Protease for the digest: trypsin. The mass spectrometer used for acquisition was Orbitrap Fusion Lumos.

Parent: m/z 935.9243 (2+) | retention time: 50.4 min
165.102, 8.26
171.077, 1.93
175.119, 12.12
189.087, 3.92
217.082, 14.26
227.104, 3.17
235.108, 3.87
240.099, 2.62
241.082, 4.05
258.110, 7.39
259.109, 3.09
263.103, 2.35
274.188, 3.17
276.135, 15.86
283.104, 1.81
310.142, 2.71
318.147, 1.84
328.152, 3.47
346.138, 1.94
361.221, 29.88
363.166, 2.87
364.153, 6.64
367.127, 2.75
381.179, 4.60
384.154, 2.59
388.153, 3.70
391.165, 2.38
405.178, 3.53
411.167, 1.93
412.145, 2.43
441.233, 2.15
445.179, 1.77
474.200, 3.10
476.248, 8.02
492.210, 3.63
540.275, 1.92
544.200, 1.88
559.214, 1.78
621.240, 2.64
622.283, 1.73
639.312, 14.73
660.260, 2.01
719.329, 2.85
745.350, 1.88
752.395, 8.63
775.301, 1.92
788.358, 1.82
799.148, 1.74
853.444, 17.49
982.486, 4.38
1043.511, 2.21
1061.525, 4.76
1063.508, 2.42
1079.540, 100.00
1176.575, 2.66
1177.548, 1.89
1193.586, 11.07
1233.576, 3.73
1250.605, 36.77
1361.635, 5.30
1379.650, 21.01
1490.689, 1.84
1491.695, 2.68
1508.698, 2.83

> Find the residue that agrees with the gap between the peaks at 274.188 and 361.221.
Gap of 87.033 observed, consistent with residue mass 87.032 for serine (S).

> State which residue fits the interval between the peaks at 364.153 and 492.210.
It works out to 128.057, which fits glutamine (Q) (residue mass 128.059).

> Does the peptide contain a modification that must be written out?
None.

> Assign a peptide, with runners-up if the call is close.
TDFQEGNPETLYDSVR - 90%

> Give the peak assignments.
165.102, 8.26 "none"
171.077, 1.93 "none"
175.119, 12.12 "y1"
189.087, 3.92 "a2"
217.082, 14.26 "b2"
227.104, 3.17 "int. PE"
235.108, 3.87 "int. DF-CO"
240.099, 2.62 "int. QE-H2O"
241.082, 4.05 "none"
258.110, 7.39 "int. QE"
259.109, 3.09 "none"
263.103, 2.35 "int. DF"
274.188, 3.17 "y2"
276.135, 15.86 "int. FQ"
283.104, 1.81 "none"
310.142, 2.71 "int. PET-H2O"
318.147, 1.84 "none"
328.152, 3.47 "int. PET"
346.138, 1.94 "b3-H2O"
361.221, 29.88 "y3"
363.166, 2.87 "none"
364.153, 6.64 "b3"
367.127, 2.75 "none"
381.179, 4.60 "none"
384.154, 2.59 "none"
388.153, 3.70 "none"
391.165, 2.38 "int. DFQ"
405.178, 3.53 "int. FQE"
411.167, 1.93 "none"
412.145, 2.43 "none"
441.233, 2.15 "int. PETL"
445.179, 1.77 "none"
474.200, 3.10 "b4-H2O"
476.248, 8.02 "y4"
492.210, 3.63 "b4"
540.275, 1.92 "y9++"
544.200, 1.88 "none"
559.214, 1.78 "none"
621.240, 2.64 "none"
622.283, 1.73 "y5-NH3"
639.312, 14.73 "y5"
660.260, 2.01 "b6-H2O"
719.329, 2.85 "int. PETLYD"
745.350, 1.88 "y13-H2O++"
752.395, 8.63 "y6"
775.301, 1.92 "none"
788.358, 1.82 "none"
799.148, 1.74 "none"
853.444, 17.49 "y7"
982.486, 4.38 "y8"
1043.511, 2.21 "none"
1061.525, 4.76 "y9-H2O"
1063.508, 2.42 "none"
1079.540, 100.00 "y9"
1176.575, 2.66 "none"
1177.548, 1.89 "none"
1193.586, 11.07 "y10"
1233.576, 3.73 "y11-NH3"
1250.605, 36.77 "y11"
1361.635, 5.30 "y12-H2O"
1379.650, 21.01 "y12"
1490.689, 1.84 "y13-NH3"
1491.695, 2.68 "y13-NH3 M+1"
1508.698, 2.83 "none"

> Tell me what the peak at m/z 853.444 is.
At m/z 853.444: y7, corresponding to the last 7 residues (TLYDSVR), charge 1+.